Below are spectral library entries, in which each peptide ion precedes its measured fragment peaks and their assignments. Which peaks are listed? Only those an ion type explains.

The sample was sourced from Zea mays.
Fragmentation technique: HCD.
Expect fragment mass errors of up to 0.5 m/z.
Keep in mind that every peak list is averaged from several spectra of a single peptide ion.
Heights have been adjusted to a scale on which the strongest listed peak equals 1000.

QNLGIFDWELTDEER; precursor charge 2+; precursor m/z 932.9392
* 175.18:208 <y1>
* 225.15:270 <b2-H2O>
* 226.15:270 <b2-NH3>
* 243.19:373 <b2>
* 304.25:183 <y2>
* 338.26:136 <b3-H2O>
* 339.26:396 <b3-NH3>
* 356.24:174 <b3>
* 395.33:228 <b4-H2O>
* 396.24:666 <b4-NH3>
* 397.20:147 <b4-NH3 isotope>
* 413.32:215 <b4>
* 433.30:334 <y3>
* 509.36:186 <b5-NH3>
* 548.33:140 <y4>
* 649.41:240 <y5>
* 762.46:385 <y6>
* 763.47:147 <y6 isotope>
* 891.53:290 <y7>
* 892.52:181 <y7 isotope>
* 924.30:441 <p-H2O^2+>
* 1077.57:750 <y8>
* 1078.59:461 <y8 isotope>
* 1192.58:495 <y9>
* 1193.60:316 <y9 isotope>
* 1339.66:1000 <y10>
* 1340.67:852 <y10 isotope>
* 1452.78:137 <y11>
* 1509.79:416 <y12>
* 1510.78:351 <y12 isotope>
* 1622.86:156 <y13>
* 1623.88:165 <y13 isotope>
Probability correct: 0.99

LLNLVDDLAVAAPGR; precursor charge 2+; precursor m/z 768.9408
* 175.14:119 <y1>
* 199.26:239 <a2>
* 227.23:243 <b2>
* 312.23:152 <y3-NH3>
* 329.27:416 <y3>
* 341.28:569 <b3>
* 400.30:300 <y4>
* 426.41:122 <a4>
* 454.35:149 <b4>
* 471.36:376 <y5>
* 472.29:77 <y5 isotope>
* 570.42:313 <y6>
* 571.40:81 <y6 isotope>
* 641.47:391 <y7>
* 642.45:94 <y7 isotope>
* 754.61:316 <y8>
* 755.57:89 <y8 isotope>
* 869.57:312 <y9>
* 870.55:87 <y9 isotope>
* 984.60:1000 <y10>
* 985.58:301 <y10 isotope>
* 1083.66:729 <y11>
* 1084.64:265 <y11 isotope>
* 1196.76:209 <y12>
* 1197.74:72 <y12 isotope>
* 1310.80:193 <y13>
* 1311.79:93 <y13 isotope>
Probability correct: 0.99

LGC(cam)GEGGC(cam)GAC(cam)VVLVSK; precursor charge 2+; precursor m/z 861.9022
* 333.27:764 <y3>
* 446.36:836 <y4>
* 545.43:603 <y5>
* 644.49:211 <y6>
* 804.53:326 <y7>
* 932.62:497 <y9>
* 1092.64:346 <y10>
* 1149.67:360 <y11>
* 1150.57:253 <y11 isotope>
* 1178.57:229 <b12>
* 1206.66:1000 <y12>
* 1207.62:673 <y12 isotope>
* 1277.59:208 <b13>
* 1335.71:173 <y13>
Probability correct: 0.99

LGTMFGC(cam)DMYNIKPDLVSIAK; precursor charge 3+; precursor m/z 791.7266
* 171.09:243 <b2>
* 254.21:333 <b3-H2O>
* 331.29:172 <y3>
* 630.46:171 <y6>
* 746.65:230 <y13^2+>
* 804.15:160 <y14^2+>
* 824.58:119 <y8-H2O>
* 842.62:1000 <y8>
* 843.62:365 <y8 isotope>
* 883.87:130 <y15^2+>
* 912.76:957 <y16^2+>
* 970.69:538 <y9>
* 971.68:195 <y9 isotope>
* 986.29:973 <y17^2+>
* 1051.89:294 <y18^2+>
* 1083.75:173 <y10>
* 1197.78:283 <y11>
* 1198.78:228 <y11 isotope>
* 1360.94:196 <y12>
Probability correct: 0.99

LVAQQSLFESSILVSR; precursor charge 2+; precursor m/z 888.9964
* 185.17:1000 <a2>
* 262.18:576 <y2>
* 394.25:153 <b4-H2O>
* 412.15:52 <b4>
* 474.22:87 <y4>
* 587.30:39 <y5>
* 738.64:534 <y13-H2O^2+>
* 1037.52:288 <y9>
* 1038.53:211 <y9 isotope>
* 1150.59:123 <y10>
* 1151.57:102 <y10 isotope>
* 1237.64:231 <y11>
* 1238.63:195 <y11 isotope>
* 1494.01:197 <y13>
* 1494.87:162 <y13 isotope>
* 1564.92:451 <y14>
Probability correct: 0.99